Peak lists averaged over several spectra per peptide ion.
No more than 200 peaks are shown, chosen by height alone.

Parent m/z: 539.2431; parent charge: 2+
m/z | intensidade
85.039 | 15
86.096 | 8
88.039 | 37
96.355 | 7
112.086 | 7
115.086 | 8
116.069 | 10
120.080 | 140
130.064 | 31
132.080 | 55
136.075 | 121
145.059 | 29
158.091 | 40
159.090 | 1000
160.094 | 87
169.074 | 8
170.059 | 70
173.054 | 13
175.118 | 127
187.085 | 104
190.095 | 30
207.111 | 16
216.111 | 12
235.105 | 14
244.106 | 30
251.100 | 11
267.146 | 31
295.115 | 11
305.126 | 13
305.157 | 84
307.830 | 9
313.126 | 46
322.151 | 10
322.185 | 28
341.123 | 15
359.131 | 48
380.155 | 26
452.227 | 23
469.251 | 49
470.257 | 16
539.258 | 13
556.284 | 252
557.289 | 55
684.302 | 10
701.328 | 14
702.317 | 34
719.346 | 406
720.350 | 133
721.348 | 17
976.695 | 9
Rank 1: DGWYSFFR
Confidence in the match: 99%
Matched intensity: 85%
Protein's organism: Mus musculus
Fragment assignments: y1 = 175.12, y2 = 322.19, y3 = 469.25, y4 = 556.28, y5 = 719.35, b2 = 173.05, b3 = 359.13, y1-NH3 = 158.09, y2-NH3 = 305.16, y3-NH3 = 452.23, y5-H2O = 701.33, y5-NH3 = 702.32, b3-H2O = 341.12, a1 = 88.04, a2 = 145.06, int SF-CO = 207.11, int GW-CO = 216.11, int SF = 235.11, int GW = 244.11, int YS = 251.10, imm(R-NH3) = 112.09, imm(F) = 120.08, imm(Y) = 136.08, imm(W) = 159.09, imm(W) M+1 = 160.09, y3 M+1 = 470.26, y4 M+1 = 557.29, y5 M+1 = 720.35, y5 M+2 = 721.35

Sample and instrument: The sample analysed here came from Mus musculus. Fragmentation type: HCD.